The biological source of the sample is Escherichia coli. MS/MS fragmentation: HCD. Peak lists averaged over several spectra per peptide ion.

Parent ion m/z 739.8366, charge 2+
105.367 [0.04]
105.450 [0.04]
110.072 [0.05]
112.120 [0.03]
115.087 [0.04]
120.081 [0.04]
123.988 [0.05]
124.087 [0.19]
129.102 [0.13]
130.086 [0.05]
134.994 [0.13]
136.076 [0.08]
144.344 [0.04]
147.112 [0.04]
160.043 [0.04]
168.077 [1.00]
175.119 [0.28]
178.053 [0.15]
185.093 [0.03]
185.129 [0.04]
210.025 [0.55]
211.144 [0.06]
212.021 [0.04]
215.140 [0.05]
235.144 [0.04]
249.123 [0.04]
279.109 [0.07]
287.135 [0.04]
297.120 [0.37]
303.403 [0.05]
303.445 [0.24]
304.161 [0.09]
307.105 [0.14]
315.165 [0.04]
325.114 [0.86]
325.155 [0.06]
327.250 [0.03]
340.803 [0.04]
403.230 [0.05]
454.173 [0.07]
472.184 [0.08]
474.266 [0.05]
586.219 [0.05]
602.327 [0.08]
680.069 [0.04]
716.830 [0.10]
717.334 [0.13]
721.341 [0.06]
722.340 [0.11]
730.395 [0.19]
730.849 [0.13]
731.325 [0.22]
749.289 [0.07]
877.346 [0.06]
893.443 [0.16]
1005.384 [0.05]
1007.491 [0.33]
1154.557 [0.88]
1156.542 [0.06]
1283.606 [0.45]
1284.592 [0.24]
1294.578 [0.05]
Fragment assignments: 175.119 y1 +R, 304.161 y2 +E, 403.230 y3 +V, 474.266 y4 +A, 602.327 y5 +Q, 730.395 y6 +Q, 893.443 y7 +Y, 1007.491 y8 +N, 1154.557 y9 +F, 1283.606 y10 +E, 325.114 b2 +(+58.01)-HE, 472.184 b3 +F, 586.219 b4 +N, 749.289 b5 +Y, 877.346 b6 +Q, 287.135 y2-NH3, 307.105 b2-H2O, 454.173 b3-H2O, 168.077 a1, 297.120 a2, 731.325 precursor-NH3(2+), 110.072 immonium H, 120.081 immonium F, 136.076 immonium Y, 1284.592 y10 M+1
Putative IDs:
  (+58.01)-HEFNYQQAVER (99%)
Modified residues: carboxymethylation on the N-terminus | Monoisotopic mass: 1477.6586 Da | Cleavages seen: 10 of 10 | Residues whose order the peaks leave open: none